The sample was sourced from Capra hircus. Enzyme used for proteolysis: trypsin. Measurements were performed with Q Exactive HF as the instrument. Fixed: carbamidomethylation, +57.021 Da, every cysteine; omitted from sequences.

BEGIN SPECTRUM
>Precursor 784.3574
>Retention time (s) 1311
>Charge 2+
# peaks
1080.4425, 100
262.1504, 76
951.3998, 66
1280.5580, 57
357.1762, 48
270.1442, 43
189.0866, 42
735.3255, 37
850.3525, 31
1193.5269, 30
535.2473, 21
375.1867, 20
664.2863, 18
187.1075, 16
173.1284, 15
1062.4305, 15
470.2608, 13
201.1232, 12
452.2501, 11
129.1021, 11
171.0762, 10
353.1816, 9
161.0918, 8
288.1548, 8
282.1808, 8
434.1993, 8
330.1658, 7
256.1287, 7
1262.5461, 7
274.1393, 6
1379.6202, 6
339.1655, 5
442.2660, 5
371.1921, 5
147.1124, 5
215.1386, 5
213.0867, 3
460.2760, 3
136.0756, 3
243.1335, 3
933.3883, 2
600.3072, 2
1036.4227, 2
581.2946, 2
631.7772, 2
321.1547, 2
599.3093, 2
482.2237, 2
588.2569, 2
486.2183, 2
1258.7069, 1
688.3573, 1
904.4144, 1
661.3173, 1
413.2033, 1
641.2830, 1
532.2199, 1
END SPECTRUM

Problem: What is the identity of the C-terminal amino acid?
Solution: R, that is, arginine.

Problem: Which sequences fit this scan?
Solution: TSVSIETDAETGDSR (confident, 99%)

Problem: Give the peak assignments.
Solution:
1080.44,y10
262.15,y2
951.40,y9
1280.56,y12
357.18,b4-H2O
270.14,b3-H2O
189.09,b2
735.33,y7
850.35,y8
1193.53,y11
535.25,y5
375.19,b4
664.29,y6
187.11,SV internal
173.13,SI-CO internal
1062.43,y10-H2O
470.26,b5-H2O
201.12,SI internal
171.08,b2-H2O
161.09,a2
288.15,b3
434.20,y4
330.17,SIE internal
256.13,SVS-H2O internal
1262.55,y12-H2O
274.14,SVS internal
1379.62,y13
215.14,IE-CO internal
243.13,IE internal
933.39,y9-H2O
631.78,y12-H2O²⁺
588.26,y11-H2O²⁺

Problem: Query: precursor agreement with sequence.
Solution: m/z calculated: 784.3577. Resulting error: -0.4 ppm.